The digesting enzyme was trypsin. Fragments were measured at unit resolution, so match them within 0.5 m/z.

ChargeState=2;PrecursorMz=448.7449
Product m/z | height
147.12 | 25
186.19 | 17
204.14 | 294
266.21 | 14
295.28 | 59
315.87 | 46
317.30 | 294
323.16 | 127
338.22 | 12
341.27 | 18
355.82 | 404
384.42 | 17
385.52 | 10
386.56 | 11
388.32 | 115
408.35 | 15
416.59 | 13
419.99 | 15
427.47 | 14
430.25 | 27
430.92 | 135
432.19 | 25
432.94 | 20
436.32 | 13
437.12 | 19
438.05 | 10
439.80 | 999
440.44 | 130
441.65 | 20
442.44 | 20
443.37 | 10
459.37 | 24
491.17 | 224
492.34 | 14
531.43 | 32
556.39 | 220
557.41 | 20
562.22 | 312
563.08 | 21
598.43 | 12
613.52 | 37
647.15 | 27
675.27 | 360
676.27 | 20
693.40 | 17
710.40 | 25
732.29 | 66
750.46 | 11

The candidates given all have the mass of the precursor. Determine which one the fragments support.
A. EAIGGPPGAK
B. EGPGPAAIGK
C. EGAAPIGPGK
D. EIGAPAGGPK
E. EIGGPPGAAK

Select B (EGPGPAAIGK). Matched b and y ions: 3 for A, 14 for B, 7 for C, 3 for D and 4 for E.

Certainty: 99%
Annotated peaks:
m/z 147.12: y(1)
m/z 204.14: y(2)
m/z 317.30: y(3)
m/z 323.16: b(4)-H2O
m/z 355.82: y(8)++
m/z 388.32: y(4)
m/z 439.80: prec-H2O++
m/z 442.44: y(5)-NH3
m/z 459.37: y(5)
m/z 491.17: b(6)-H2O
m/z 492.34: b(6)-H2O M+1
m/z 556.39: y(6)
m/z 557.41: y(6) M+1
m/z 562.22: b(7)-H2O
m/z 563.08: b(7)-H2O M+1
m/z 613.52: y(7)
m/z 710.40: y(8)
m/z 732.29: b(9)-H2O